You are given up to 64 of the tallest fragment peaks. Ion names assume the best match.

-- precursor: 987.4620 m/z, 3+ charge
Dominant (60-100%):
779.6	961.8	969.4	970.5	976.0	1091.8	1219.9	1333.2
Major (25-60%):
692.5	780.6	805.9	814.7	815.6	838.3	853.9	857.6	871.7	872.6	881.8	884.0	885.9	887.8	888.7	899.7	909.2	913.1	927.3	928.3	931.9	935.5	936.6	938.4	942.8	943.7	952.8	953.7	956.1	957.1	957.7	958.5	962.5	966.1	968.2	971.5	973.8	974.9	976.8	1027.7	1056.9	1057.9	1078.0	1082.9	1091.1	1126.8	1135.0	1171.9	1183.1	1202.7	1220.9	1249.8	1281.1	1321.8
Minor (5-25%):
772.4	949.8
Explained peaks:
mz,ion
1219.9,y10
1091.8,b18^2
779.6,y7
1220.9,y10 13C
942.8,y8
692.5,y6
1321.8,b22^2
871.7,b15^2
973.8,y16^2
780.6,y7 13C
1056.9,y9
909.2,y15^2
Best candidate: SSHTASWEEEEQ(deam)LLIYNYSPIYSGR - less likely, 30%; else SSHTASWEEEEQLLIYN(deam)YSPIYSGR - less likely, 30%; else SSHTASWEEEEQLLIYNYSPIYSGR with an M+1 precursor - less likely, 10%

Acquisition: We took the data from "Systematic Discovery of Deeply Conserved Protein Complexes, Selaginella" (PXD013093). Sample origin: Selaginella moellendorffii. Protease: trypsin. Spectra were acquired on Orbitrap Fusion Lumos. Fragment masses are of low resolution, good to about 0.5 m/z.